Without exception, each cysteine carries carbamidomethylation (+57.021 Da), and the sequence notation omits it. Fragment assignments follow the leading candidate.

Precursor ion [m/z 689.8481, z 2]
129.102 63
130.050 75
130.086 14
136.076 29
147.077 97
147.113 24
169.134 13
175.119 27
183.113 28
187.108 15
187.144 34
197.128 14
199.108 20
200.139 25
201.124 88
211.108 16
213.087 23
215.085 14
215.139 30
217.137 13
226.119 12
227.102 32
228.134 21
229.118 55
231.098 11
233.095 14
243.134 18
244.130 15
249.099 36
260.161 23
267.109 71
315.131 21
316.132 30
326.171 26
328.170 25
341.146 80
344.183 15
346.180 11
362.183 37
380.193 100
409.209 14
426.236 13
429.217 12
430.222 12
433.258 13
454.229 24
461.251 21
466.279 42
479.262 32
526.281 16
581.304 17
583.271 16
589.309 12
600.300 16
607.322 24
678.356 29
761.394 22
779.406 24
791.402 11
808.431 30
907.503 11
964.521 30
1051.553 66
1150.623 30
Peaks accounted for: 147.08 y1; 260.16 y2; 600.30 y5; 267.11 b2; 380.19 b3; 479.26 b4; 607.32 b5; 678.36 b6; 779.41 b7; 130.05 y1-NH3; 243.13 y2-NH3; 583.27 y5-NH3; 249.10 b2-H2O; 362.18 b3-H2O; 461.25 b4-H2O; 589.31 b5-H2O; 761.39 b7-H2O; 430.22 b8-NH3²⁺; 341.15 PEN internal; 454.23 PENL internal
Peptide: EHLVQATPENLQ
Confidence in the match: 90%
Also possible: -
Mods: none; Matched intensity: 42%; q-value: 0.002; Measured neutral mass: 1377.682 Da; Termini: one end was not made by the enzyme

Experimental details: Enzyme used for proteolysis: trypsin. MS/MS on Q Exactive, fragmentation by HCD.